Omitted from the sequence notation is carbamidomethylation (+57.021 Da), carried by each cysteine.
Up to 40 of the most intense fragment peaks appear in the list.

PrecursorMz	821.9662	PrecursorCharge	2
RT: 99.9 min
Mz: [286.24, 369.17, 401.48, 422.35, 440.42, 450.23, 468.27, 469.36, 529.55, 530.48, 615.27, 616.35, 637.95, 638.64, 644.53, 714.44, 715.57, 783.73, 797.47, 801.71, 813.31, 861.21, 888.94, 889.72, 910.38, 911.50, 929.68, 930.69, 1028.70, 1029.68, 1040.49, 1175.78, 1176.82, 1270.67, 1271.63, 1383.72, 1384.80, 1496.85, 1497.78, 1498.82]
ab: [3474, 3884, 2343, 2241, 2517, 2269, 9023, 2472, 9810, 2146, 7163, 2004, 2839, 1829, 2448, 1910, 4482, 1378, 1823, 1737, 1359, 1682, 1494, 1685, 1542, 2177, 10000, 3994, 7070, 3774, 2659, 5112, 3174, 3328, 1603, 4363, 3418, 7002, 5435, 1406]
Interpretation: [Gln->pyro-Glu]-QAGEVFVTLADRLIK
Est. probability: 99%
Calculated monoisotopic mass: 1641.9090 Da
Bonds covered: 10 of 14
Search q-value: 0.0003
Precursor neutral mass: 1641.918 Da
Order not shown by the fragments: Q1-E4, T8-L9
Annotated peaks: y8 = 929.68, y4 = 529.55, b5 = 468.27, b6 = 615.27, y9 = 1028.70, b14 = 1496.85, b14 isotope = 1497.78, y10 = 1175.78, y6 = 715.57, b13 = 1383.72, y8 isotope = 930.69, b4 = 369.17, y9 isotope = 1029.68, b13 isotope = 1384.80, b12 = 1270.67, y10 isotope = 1176.82, y11++ = 637.95, b5 isotope = 469.36, y5 = 644.53, b5-H2O = 450.23, b9-NH3 = 911.50, y4 isotope = 530.48, b6 isotope = 616.35, b7 = 714.44, b8-H2O = 797.47, b12 isotope = 1271.63, parent-H2O++ = 813.31

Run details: Conditions of this sample: material: root nodule bacteroids. Proteins were subjected to digestion with trypsin. The measurements used LTQ Orbitrap as the mass spectrometer and CID for fragmentation. The fragment scans are low resolution (about ±0.5 m/z).